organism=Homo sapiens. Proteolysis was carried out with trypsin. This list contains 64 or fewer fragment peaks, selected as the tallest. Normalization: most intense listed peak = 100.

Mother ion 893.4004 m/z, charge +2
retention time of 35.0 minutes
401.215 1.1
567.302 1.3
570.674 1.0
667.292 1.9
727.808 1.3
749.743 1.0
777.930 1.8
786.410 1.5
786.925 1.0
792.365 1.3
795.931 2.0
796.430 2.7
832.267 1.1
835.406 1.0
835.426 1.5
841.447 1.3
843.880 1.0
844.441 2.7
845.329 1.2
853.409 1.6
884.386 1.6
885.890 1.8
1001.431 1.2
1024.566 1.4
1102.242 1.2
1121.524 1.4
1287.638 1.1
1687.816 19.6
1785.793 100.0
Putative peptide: ARGEIGGLSLS(+79.97)PS(+79.97)PER
Chance of being right: 0.90
Could also be: none
Modified residues: phosphorylation on S11 and phosphorylation on S13; Elemental formula: C68H118N22O30P2; Monoisotopic mass: 1784.7859 Da; Matched intensity: 67%
Annotation: y(3) at 401.215; y(6) at 832.267; b(9) at 841.447; b(11) at 1121.524; precursor-H2O(2+) at 884.386; precursor at 1785.793